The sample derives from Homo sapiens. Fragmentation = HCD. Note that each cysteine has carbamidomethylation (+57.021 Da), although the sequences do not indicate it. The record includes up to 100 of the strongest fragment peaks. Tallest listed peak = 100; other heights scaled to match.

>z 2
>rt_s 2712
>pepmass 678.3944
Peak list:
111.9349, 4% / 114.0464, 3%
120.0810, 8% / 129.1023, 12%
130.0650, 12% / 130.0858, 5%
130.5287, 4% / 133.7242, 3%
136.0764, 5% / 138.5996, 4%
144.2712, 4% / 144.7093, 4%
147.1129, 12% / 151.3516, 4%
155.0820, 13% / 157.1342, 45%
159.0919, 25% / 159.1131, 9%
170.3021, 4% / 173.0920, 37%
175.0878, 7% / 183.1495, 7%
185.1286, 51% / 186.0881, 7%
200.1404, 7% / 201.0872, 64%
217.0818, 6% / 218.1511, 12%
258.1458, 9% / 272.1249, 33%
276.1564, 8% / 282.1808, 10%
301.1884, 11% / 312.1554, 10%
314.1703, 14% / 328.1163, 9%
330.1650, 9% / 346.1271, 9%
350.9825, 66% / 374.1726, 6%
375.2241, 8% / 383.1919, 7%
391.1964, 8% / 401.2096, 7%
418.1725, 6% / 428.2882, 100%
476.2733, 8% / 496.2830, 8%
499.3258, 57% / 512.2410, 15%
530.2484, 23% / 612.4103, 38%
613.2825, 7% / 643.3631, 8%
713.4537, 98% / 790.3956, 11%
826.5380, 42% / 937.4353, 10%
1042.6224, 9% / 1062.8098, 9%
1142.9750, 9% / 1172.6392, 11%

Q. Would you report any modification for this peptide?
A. No, there is none to report.

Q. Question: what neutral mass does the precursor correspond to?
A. It is 1354.774 Da, since (m/z − 1.00728) × 2 gives that value.

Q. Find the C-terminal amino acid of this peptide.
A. Lysine [K].

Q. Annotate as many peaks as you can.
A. 129.1023 y1-H2O, 130.0858 y1-NH3, 147.1129 y1, 157.1342 a2, 173.0920 internal-AE-CO, 185.1286 b2, 200.1404 y2-H2O, 201.0872 internal-AE, 217.0818 internal-ES, 218.1511 y2, 282.1808 internal-IAP, 312.1554 internal-SEI-H2O, 314.1703 b3, 328.1163 internal-ESE-H2O, 330.1650 internal-SEI, 346.1271 internal-ESE, 383.1919 b4-H2O, 401.2096 b4, 428.2882 y4, 499.3258 y5, 512.2410 b5-H2O, 530.2484 b5, 612.4103 y6, 713.4537 y7, 826.5380 y8, 1042.6224 y10

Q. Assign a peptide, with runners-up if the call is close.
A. LAESEITIAPLAK (99%)

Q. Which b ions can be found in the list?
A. b2, b3, b4 and b5.